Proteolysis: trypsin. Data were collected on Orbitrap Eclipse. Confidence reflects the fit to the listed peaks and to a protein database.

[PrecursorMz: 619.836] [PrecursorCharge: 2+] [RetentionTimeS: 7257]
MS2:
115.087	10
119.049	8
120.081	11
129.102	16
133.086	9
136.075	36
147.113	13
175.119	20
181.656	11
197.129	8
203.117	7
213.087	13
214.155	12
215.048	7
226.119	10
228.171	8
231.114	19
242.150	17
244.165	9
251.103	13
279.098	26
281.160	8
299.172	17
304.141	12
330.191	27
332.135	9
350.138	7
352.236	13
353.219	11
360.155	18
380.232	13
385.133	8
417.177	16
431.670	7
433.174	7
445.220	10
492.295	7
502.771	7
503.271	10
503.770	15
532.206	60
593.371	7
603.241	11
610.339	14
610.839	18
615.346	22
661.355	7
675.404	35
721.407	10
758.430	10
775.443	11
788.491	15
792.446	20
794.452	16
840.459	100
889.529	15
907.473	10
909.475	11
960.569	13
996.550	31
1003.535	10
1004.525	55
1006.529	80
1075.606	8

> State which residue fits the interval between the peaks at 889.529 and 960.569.
The match is alanine (A): gap 71.040, residue mass 71.037.

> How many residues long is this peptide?
Residues: 12.

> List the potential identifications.
YDATLSASVALK
Posterior probability: 0.99
Also possible: none close

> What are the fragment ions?
147.113 y(1); 675.404 y(7); 788.491 y(8); 889.529 y(9); 960.569 y(10); 1075.606 y(11); 279.098 b(2); 350.138 b(3); 129.102 y(1)-H2O; 433.174 b(4)-H2O; 251.103 a(2); 610.839 precursor-H2O²⁺; 136.075 imm(Y)

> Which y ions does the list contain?
y1, y7, y8, y9, y10 and y11.

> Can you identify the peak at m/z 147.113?
The m/z 147.113 peak is y(1), meaning the last residue (K), charge 1+.

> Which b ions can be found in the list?
b2 and b3.